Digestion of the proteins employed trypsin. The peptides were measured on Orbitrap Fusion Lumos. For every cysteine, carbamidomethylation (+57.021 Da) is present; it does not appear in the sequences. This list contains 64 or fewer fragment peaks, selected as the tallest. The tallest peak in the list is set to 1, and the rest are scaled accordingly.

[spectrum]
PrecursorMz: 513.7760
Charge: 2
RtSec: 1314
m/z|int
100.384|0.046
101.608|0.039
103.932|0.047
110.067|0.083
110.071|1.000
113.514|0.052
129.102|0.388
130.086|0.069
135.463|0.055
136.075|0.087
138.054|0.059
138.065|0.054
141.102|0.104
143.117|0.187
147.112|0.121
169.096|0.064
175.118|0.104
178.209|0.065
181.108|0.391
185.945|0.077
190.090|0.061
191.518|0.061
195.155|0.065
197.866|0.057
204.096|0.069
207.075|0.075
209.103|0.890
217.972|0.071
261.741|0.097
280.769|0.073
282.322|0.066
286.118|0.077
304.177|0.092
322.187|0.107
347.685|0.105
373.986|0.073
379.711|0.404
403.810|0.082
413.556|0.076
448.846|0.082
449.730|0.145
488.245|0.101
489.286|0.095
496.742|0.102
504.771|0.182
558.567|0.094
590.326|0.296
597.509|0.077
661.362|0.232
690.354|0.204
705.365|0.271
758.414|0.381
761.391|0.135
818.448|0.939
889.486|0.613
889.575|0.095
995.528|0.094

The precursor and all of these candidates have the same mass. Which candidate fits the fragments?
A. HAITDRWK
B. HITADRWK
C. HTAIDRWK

(A)
Totals of matched b and y ions: 8 for A, 4 for B and 4 for C.

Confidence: 99%
Marked peaks: 110.071 = imm. H; 818.448 = y6; 209.103 = b2; 889.486 = y7; 181.108 = a2; 129.102 = y1-H2O; 705.365 = y5; 504.771 = prec-H2O++; 147.112 = y1; 322.187 = b3; 347.685 = b6++; 489.286 = y3; 304.177 = b3-H2O; 130.086 = y1-NH3